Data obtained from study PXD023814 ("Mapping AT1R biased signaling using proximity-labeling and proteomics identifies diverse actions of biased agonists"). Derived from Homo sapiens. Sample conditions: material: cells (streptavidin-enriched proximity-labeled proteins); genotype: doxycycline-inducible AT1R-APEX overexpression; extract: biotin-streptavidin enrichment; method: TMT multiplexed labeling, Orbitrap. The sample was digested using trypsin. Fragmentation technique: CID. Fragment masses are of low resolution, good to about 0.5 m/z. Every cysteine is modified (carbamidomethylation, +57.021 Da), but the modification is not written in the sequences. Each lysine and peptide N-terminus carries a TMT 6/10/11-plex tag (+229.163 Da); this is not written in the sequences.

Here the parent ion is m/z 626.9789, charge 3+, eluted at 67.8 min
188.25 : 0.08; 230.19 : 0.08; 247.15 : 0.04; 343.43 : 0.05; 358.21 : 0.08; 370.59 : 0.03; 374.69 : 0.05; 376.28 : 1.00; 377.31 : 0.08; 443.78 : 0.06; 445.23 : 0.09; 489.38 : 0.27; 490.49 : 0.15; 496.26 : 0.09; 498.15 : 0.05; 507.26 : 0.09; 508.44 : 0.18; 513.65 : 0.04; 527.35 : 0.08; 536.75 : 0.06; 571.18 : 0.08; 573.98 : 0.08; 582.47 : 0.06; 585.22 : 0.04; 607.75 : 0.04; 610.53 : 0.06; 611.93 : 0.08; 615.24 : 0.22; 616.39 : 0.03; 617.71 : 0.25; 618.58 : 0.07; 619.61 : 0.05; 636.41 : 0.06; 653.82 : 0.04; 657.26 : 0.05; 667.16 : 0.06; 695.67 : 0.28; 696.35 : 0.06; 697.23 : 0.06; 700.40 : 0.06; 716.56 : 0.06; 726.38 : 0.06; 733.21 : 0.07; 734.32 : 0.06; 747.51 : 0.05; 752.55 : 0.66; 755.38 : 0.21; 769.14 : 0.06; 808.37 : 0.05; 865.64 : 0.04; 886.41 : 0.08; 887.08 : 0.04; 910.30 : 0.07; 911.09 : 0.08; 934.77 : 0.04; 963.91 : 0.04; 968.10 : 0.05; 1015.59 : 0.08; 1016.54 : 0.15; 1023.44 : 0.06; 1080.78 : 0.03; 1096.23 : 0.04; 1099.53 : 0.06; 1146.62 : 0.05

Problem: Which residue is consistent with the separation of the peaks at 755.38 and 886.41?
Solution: The spacing comes out at 131.03. That corresponds to methionine (M), residue mass 131.04.

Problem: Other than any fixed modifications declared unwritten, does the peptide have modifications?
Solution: None.

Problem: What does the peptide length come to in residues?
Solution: 11 residues.

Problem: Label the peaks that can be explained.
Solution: y1 at 376.28 | b10 2+ at 752.55 | b9 2+ at 695.67 | y2 at 489.38 | b4 at 755.38 | b6 2+ at 508.44 | b5 at 886.41 | y1 M+1 at 377.31 | b6 at 1015.59 | b5 2+ at 443.78 | y8 2+ at 636.41 | b7 at 1146.62

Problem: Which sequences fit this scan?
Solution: CFAFMEMDEIK 99%